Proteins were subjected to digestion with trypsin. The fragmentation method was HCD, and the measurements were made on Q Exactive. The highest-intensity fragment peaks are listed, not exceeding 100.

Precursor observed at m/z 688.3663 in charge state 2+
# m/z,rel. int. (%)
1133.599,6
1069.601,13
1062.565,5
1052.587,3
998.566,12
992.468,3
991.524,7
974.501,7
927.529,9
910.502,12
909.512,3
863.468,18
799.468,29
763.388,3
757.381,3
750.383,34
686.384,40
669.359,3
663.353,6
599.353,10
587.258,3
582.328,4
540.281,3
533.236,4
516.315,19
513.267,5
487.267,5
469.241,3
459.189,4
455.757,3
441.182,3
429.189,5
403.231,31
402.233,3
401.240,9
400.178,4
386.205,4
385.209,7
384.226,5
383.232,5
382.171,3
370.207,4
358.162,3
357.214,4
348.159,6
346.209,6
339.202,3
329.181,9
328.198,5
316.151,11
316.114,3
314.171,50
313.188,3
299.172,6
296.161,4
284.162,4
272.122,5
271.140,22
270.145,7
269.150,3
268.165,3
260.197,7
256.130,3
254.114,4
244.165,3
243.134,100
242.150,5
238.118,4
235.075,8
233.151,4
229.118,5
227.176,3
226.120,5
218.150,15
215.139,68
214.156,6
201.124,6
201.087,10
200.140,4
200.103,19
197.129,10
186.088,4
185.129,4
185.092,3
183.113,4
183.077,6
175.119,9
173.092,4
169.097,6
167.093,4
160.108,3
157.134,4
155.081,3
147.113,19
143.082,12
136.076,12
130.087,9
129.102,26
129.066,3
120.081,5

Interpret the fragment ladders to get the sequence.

With a charge of 2+, the precursor at m/z 688.3663 amounts to 1374.718 Da as a neutral molecule.

y series, read from the C-terminus, beginning at water plus a proton (19.018):
y1 147.113: +128.095 = K
y2 218.150: +71.037 = A
y3 346.209: +128.059 = Q
y4 403.231: +57.022 = G
y5 516.315: +113.084 = L/I
y6 663.353: +147.038 = M(+15.99)
y7 750.383: +87.030 = S
y8 863.468: +113.085 = L/I
y9 991.524: +128.056 = Q
y10 1062.565: +71.041 = A
y11 1133.599: +71.034 = A
Last y -> MH+ (whole peptide): 242.13 = possibly E + L/I, or K + N (order not shown)

b series, N-terminal end first, starting from the mass of a proton (1.007):
b2 243.134: +242.127 = possibly E + L/I, or K + N (order not shown)
b3 314.171: +71.037 = A
b4 385.209: +71.038 = A
b5 513.267: +128.058 = Q

So far the sequence reads [242.127 Da]AAQLSM[+15.9949]LGQAK, with masses in place of the unread parts. Leu and Ile weigh the same, so both are written L.

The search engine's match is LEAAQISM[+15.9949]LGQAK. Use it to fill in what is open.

LE weighs 242.127, for the gap of 242.127.
The whole peptide comes to 1374.718 Da, against 1374.718 measured.

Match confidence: 0.99
Fragment ions:
* 129.102 = y1-H2O
* 130.087 = y1-NH3
* 143.082 = AA internal
* 147.113 = y1
* 173.092 = EA-CO internal
* 183.077 = EA-H2O internal
* 186.088 = GQ internal
* 200.103 = AQ internal
* 200.140 = y2-H2O
* 201.087 = EA internal
* 201.124 = y2-NH3
* 214.156 = QI-CO internal
* 215.139 = a2
* 218.150 = y2
* 235.075 = SM[+15.9949] internal
* 242.150 = QI internal
* 243.134 = b2
* 254.114 = EAA-H2O internal
* 271.140 = AAQ internal
* 272.122 = EAA internal
* 296.161 = b3-H2O
* 299.172 = LGQ internal
* 313.188 = AQI internal
* 314.171 = b3
* 328.198 = y3-H2O
* 329.181 = y3-NH3
* 346.209 = y3
* 348.159 = ISM[+15.9949] internal
* 357.214 = a4
* 370.207 = LGQA internal
* 384.226 = AAQI internal
* 385.209 = b4
* 386.205 = y4-NH3
* 403.231 = y4
* 513.267 = b5
* 516.315 = y5
* 599.353 = y6-CH4SO
* 663.353 = y6
* 686.384 = y7-CH4SO
* 750.383 = y7
* 799.468 = y8-CH4SO
* 863.468 = y8
* 909.512 = b9-CH4SO
* 927.529 = y9-CH4SO
* 974.501 = y9-NH3
* 991.524 = y9
* 998.566 = y10-CH4SO
* 1062.565 = y10
* 1069.601 = y11-CH4SO
* 1133.599 = y11